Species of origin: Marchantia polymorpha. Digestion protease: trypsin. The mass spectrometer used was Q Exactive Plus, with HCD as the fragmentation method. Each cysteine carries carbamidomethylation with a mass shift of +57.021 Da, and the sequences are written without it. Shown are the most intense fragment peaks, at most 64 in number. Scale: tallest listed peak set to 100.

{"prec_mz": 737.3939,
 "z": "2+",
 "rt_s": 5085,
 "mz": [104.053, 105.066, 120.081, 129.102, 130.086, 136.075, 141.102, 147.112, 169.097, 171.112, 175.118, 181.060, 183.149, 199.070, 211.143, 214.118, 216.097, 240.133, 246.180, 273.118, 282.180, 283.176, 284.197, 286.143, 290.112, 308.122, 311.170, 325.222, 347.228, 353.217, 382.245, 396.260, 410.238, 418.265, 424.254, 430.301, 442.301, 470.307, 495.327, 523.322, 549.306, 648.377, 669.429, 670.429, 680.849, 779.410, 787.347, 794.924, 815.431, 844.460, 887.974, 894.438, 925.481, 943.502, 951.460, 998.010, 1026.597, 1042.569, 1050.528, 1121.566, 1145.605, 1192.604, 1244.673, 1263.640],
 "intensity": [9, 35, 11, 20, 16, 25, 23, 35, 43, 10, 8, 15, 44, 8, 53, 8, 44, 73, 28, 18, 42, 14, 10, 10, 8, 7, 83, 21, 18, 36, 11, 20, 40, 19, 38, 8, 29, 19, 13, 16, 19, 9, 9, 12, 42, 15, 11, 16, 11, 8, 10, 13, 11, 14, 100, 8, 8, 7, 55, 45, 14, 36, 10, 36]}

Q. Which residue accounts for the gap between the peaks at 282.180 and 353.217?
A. The interval measures 71.037 and matches alanine (A), residue mass 71.037.

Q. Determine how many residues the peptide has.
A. The peptide has 15 residues.

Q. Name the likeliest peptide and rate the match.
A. LPAAAVGDMVMATVK
Chance of being right: 99%

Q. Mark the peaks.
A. [(951.460, "y9"), (311.170, "int. PAAA"), (240.133, "int. PAA"), (1050.528, "y10"), (211.143, "b2"), (1121.566, "y11"), (183.149, "a2"), (169.097, "int. PA"), (282.180, "b3"), (680.849, "y14²⁺"), (410.238, "int. PAAAV"), (424.254, "b5"), (1263.640, "y13"), (1192.604, "y12"), (353.217, "b4"), (147.112, "y1"), (246.180, "y2"), (141.102, "int. PA-CO"), (325.222, "a4"), (129.102, "y1-H2O"), (396.260, "a5"), (418.265, "y4"), (549.306, "y5"), (347.228, "y3"), (523.322, "b6"), (130.086, "y1-NH3"), (779.410, "y7"), (495.327, "a6"), (894.438, "y8"), (925.481, "b10"), (171.112, "int. AV"), (104.053, "imm M"), (648.377, "y6"), (214.118, "int. AAA")]
Likely co-fragmented peptide: SQGYSVGSSLVEDDKLDLAVK (3+, m/z 737.38): b2 216.097, b3 273.118, y4 430.301, y10 1145.605, y11 1244.673